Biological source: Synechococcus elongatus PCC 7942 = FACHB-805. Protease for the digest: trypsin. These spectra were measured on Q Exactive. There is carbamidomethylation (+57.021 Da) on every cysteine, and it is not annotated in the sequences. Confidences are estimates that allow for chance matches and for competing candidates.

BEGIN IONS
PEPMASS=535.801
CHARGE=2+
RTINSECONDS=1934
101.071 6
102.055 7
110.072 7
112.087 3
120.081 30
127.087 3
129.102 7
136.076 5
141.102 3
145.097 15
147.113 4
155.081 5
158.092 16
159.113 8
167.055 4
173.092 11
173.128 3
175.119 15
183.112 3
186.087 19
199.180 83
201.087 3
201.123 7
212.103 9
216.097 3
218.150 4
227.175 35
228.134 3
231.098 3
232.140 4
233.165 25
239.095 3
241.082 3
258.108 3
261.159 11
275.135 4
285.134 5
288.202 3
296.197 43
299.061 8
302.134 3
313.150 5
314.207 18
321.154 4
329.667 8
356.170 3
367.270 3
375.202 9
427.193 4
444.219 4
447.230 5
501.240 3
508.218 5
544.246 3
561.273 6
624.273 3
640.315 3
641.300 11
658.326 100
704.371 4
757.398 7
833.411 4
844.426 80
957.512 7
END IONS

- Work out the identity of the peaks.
  175.119 (y1+); 232.140 (y2+); 447.230 (y4+); 561.273 (y5+); 658.326 (y6+); 329.667 (y6++); 757.398 (y7+); 844.426 (y8+); 957.512 (y9+); 227.175 (b2+); 314.207 (b3+); 158.092 (y1-NH3+); 544.246 (y5-NH3+); 640.315 (y6-H2O+); 641.300 (y6-NH3+); 321.154 (y6-NH3++); 296.197 (b3-H2O+); 199.180 (a2+); 173.128 (internal-IS-CO); 183.112 (internal-IS-H2O); 201.123 (internal-IS); 212.103 (internal-PN); 216.097 (internal-NT); 313.150 (internal-PNT); 427.193 (internal-PNTN); 112.087 (imm R-NH3)

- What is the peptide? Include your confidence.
  IISVPNTNGR (confidence 99%)